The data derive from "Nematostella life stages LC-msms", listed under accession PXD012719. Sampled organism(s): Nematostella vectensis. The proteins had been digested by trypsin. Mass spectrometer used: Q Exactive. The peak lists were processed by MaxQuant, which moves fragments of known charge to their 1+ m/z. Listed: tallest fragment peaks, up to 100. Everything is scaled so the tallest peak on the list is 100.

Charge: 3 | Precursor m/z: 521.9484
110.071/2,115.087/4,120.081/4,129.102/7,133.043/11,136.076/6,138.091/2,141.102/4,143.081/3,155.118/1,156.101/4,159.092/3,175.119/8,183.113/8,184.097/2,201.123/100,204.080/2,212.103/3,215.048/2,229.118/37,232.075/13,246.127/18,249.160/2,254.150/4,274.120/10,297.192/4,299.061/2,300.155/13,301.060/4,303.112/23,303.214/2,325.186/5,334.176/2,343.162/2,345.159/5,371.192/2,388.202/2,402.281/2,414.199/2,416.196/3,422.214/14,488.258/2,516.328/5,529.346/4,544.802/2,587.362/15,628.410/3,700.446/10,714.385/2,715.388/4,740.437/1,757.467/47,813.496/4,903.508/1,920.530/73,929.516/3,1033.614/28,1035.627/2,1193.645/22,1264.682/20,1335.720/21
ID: DLAAC[Carbamidomethyl]IYGLANVKR - 0.99
Modifications: carbamidomethylation on C5
Chemical formula: C68H114N20O20S
Calculated mass: 1562.8239 Da
Intensity explained: 82%
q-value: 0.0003
Protein: Isocitrate dehydrogenase [NADP] (NEMVEDRAFT_v1g205753, A7S2F7)
Taxon: Nematostella vectensis
Residues the ladder does not order: D1-L2
Peak labels: {"175.12": "y1", "303.21": "y2", "402.28": "y3", "516.33": "y4", "587.36": "y5", "700.45": "y6", "757.47": "y7", "920.53": "y8", "1033.61": "y9", "1193.65": "y10", "1264.68": "y11", "1335.72": "y12", "229.12": "b2", "300.16": "b3", "371.19": "b4", "740.44": "y7-NH3", "903.51": "y8-NH3", "201.12": "a2", "115.09": "int. AA-CO", "143.08": "int. AA", "204.08": "int. AC[Carbamidomethyl]-CO", "232.08": "int. AC[Carbamidomethyl]", "246.13": "int. C[Carbamidomethyl]I-CO", "274.12": "int. C[Carbamidomethyl]I", "303.11": "int. AAC[Carbamidomethyl]", "334.18": "int. IYG", "345.16": "int. AC[Carbamidomethyl]I", "416.20": "int. LAAC[Carbamidomethyl]", "133.04": "immonium C(cam)", "136.08": "immonium Y"}